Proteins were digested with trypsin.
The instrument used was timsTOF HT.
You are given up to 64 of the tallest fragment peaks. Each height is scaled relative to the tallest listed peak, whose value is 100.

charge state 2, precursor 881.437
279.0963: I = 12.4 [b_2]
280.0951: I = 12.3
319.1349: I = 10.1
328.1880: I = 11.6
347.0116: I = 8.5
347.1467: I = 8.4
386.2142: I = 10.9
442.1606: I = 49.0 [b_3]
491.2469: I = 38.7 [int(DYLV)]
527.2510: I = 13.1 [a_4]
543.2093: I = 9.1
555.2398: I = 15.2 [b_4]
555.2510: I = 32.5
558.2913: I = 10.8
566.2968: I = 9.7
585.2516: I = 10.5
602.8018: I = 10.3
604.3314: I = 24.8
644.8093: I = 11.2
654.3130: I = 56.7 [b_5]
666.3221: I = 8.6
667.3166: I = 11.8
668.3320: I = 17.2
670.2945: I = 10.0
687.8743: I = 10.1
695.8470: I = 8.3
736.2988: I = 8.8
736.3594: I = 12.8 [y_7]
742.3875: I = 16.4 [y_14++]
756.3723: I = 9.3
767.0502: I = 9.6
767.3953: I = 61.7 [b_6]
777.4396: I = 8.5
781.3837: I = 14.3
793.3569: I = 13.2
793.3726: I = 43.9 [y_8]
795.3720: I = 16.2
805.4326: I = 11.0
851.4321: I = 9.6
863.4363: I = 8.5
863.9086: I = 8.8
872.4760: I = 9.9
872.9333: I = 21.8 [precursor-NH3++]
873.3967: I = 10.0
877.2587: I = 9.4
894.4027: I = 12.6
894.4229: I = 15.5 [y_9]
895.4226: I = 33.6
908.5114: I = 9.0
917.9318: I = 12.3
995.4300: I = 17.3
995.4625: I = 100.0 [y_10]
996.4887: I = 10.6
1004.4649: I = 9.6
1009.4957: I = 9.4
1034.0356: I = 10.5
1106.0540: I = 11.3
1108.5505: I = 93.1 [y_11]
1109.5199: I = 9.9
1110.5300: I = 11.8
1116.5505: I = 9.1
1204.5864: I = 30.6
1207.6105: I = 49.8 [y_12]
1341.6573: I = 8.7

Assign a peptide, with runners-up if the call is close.
1. YDYLVITTGGQSSTEK, probability 99%

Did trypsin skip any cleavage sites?
Count: 0.

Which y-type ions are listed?
y7, y8, y9, y10, y11, y12 and y14.